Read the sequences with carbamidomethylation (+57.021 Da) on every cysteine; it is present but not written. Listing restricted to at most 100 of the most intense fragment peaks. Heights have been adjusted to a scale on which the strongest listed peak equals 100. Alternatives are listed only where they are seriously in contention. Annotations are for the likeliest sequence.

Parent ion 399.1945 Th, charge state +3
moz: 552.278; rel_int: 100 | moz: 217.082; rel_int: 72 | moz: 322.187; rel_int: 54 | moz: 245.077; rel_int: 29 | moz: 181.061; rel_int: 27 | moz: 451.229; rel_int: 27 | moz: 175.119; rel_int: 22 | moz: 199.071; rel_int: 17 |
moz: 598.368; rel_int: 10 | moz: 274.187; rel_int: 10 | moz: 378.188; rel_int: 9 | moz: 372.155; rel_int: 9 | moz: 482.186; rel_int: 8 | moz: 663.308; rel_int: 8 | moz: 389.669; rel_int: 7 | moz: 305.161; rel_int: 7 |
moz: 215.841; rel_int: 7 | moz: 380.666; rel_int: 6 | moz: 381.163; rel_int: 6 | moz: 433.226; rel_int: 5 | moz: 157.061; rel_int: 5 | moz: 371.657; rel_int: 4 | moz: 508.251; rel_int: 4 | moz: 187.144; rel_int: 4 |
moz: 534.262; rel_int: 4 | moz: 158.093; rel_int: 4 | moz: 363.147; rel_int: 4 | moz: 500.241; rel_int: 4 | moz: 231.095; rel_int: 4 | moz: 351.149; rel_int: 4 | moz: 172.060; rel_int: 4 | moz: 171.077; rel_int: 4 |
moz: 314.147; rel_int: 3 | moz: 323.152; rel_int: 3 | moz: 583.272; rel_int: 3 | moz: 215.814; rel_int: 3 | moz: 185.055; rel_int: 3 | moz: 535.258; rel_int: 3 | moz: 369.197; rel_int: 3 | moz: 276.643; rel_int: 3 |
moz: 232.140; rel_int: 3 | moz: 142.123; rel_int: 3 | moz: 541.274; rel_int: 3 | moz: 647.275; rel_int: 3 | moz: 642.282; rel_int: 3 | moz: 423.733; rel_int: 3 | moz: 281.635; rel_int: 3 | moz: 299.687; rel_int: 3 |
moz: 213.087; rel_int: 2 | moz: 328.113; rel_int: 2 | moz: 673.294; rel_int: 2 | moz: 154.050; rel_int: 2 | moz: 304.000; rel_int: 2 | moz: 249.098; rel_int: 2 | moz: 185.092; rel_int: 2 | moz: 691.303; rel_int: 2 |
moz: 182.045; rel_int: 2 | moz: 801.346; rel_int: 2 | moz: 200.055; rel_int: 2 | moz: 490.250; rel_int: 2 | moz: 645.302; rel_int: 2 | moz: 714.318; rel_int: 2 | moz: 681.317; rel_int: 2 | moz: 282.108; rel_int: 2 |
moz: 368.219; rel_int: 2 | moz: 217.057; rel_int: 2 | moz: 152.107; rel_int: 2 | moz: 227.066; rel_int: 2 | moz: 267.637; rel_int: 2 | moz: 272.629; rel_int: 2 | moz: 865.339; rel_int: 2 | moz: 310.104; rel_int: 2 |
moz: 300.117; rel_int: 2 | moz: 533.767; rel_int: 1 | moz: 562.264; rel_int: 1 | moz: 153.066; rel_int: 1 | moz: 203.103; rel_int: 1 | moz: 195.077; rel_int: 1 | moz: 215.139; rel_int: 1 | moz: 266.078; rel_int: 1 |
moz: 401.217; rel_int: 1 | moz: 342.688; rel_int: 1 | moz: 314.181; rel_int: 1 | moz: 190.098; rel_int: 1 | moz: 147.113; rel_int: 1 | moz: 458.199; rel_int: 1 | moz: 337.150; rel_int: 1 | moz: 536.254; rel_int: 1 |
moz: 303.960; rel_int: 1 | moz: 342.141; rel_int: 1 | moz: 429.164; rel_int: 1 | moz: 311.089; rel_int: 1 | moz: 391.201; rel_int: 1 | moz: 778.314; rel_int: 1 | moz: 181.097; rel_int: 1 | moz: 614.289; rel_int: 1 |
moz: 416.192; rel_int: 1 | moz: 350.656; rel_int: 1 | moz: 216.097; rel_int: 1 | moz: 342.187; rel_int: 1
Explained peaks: 175.119 -> y1 +R, 598.368 -> y5, 299.687 -> y5++, 368.219 -> y6++ +H, 490.250 -> y8++ +DE, 533.767 -> y9++ +S, 217.082 -> b2 +ES, 158.093 -> y1-NH3, 423.733 -> y7-H2O++, 199.071 -> b2-H2O
Proposed peptide: ESDEHPNVIR [very likely, 95%]
PTMs: none | Chemical formula: C49H78N16O19 | Intensity explained: 22% | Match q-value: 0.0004 | Protein: Serine/threonine-protein kinase/endoribonuclease IRE1 (ERN1, A0AAA9SG01) | Residues: 695-704 | Precursor neutral mass: 1194.562 Da

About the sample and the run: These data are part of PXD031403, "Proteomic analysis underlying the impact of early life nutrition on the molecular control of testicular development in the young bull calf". The sample analysed here came from Bos taurus. Experimental condition: material: testes parenchyma. The digestion used trypsin. The instrument in this experiment was Q Exactive; ions were fragmented by HCD.